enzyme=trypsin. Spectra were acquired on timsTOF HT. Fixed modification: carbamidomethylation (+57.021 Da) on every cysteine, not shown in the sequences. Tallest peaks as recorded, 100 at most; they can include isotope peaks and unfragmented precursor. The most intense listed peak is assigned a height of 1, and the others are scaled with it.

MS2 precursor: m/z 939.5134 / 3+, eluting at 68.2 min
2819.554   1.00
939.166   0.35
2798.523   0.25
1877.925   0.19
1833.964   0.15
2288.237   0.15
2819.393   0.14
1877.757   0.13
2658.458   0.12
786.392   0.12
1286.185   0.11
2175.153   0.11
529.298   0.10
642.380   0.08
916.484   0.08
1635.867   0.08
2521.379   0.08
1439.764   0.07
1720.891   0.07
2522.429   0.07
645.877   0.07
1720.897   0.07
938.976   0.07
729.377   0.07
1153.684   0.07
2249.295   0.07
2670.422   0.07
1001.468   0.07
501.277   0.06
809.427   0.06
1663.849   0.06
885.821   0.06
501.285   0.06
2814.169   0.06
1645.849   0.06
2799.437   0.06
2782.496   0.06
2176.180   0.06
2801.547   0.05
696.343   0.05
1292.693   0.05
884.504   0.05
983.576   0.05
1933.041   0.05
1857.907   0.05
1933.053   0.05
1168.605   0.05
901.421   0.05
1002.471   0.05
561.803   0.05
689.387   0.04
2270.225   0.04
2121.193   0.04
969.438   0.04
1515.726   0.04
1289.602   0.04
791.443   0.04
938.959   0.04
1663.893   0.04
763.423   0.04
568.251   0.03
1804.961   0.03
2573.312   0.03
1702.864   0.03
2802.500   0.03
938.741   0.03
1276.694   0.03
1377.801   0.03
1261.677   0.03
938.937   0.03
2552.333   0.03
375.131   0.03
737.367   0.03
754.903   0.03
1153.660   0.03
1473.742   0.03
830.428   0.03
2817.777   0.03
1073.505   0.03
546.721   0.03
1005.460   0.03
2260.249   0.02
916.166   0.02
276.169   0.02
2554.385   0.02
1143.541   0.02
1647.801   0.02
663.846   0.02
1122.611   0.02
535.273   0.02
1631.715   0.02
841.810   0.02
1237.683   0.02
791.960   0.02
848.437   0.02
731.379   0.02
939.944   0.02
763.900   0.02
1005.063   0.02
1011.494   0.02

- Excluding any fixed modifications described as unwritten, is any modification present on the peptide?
  No, there is none to report.

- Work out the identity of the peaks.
    1833.964 b18
  2288.237 b22
  2658.458 y25
  1286.185 b25++
  2175.153 b21
  529.298 y5
  642.380 y6
  1635.867 a16
  2521.379 y24
  1439.764 b14
  1720.891 b17
  645.877 y12++
  1153.684 y11
  2249.295 y21
  2670.422 b26
  809.427 b8
  1663.849 b16
  1645.849 b16-H2O
  696.343 b7
  1292.693 b13
  884.504 y8
  983.576 y9
  1933.041 b19
  561.803 b11++
  689.387 y13++
  2270.225 b22-H2O
  2121.193 y20
  791.443 y15++
  568.251 b6
  1702.864 b17-H2O
  754.903 b15-H2O++
  2260.249 a22
  763.900 b15++

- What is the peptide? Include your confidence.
  1) ASHSGQKLELALGFSHGIVLELPGEVK (confidence 99%)

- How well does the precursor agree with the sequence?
  Error in ppm: -1.7 (calculated m/z 939.5150).

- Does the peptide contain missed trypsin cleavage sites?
  The enzyme failed to cut after K7, giving a count of 1.